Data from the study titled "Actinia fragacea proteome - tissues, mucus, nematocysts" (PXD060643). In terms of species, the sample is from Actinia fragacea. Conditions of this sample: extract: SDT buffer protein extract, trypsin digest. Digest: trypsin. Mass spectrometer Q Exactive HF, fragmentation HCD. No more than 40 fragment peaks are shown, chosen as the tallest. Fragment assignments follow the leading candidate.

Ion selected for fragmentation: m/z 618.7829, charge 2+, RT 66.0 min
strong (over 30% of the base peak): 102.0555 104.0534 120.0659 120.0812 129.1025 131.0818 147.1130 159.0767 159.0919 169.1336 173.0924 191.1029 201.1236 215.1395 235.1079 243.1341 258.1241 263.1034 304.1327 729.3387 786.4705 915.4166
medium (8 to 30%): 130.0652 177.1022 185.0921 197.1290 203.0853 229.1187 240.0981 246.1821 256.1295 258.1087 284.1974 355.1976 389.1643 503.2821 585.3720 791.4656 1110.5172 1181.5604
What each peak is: 120.0659 [y1+ +T] | 191.1029 [y2+ +A] | 159.0767 [b2+ +SA] | 729.3387 [b7+] | 915.4166 [b8+ +W] | 102.0555 [y1-H2O+] | 173.0924 [y2-H2O+] | 304.1327 [y3-H2O+] | 131.0818 [a2+] | 389.1643 [internal-AWM] | 104.0534 [imm. M] | 159.0919 [imm. W]
Candidate: SAEQLEAWMAT (high, 99%)
PTMs: none
Formula: C53H81N13O19S
Calculated mass: 1235.5492 Da
Error: +1.6 ppm
Share of listed intensity explained: 41%
Bond coverage: 5 of 10
Source protein: Spectrin alpha chain, non-erythrocytic 1-like (LOC116308157, A0A6P8J9G7)
Residues whose order the peaks leave open: S1-A2, E3-A7